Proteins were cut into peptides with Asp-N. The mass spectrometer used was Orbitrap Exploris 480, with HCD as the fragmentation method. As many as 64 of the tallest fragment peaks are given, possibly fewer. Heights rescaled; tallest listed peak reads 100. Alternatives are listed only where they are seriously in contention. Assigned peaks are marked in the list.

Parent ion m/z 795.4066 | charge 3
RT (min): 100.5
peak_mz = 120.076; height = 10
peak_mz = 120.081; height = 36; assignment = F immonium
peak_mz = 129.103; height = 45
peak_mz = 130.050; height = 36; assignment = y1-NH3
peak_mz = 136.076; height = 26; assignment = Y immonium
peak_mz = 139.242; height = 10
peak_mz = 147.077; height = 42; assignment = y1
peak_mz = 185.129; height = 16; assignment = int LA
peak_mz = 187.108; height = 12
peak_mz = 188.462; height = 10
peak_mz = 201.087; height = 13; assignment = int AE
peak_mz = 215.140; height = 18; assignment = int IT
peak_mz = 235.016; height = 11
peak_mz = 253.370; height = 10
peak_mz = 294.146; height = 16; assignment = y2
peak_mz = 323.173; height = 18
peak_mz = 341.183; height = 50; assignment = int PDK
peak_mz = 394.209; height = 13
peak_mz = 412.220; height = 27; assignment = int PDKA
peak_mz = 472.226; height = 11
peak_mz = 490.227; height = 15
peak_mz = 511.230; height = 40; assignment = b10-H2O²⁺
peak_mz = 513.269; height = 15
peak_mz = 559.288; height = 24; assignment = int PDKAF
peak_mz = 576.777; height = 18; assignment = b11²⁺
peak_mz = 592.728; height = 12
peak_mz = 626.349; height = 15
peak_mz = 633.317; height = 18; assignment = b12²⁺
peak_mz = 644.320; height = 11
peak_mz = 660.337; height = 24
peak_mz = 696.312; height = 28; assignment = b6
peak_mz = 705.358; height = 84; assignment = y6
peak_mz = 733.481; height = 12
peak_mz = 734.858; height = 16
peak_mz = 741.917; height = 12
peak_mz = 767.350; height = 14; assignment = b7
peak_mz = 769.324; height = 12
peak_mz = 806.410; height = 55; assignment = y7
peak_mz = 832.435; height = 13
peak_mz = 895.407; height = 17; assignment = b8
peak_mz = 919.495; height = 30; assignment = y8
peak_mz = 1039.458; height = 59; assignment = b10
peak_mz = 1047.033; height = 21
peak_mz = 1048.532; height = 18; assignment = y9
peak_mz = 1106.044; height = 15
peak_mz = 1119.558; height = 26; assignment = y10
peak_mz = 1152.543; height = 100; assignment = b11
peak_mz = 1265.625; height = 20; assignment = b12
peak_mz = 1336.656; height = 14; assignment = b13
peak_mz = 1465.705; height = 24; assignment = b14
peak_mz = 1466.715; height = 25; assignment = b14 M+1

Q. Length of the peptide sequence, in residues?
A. A total of 22 residues.

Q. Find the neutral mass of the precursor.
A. 2383.198 Da, obtained as 3 × (m/z − 1.00728).

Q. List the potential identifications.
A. DRFGGYAQSGLLAEITPDKAFQ (0.90)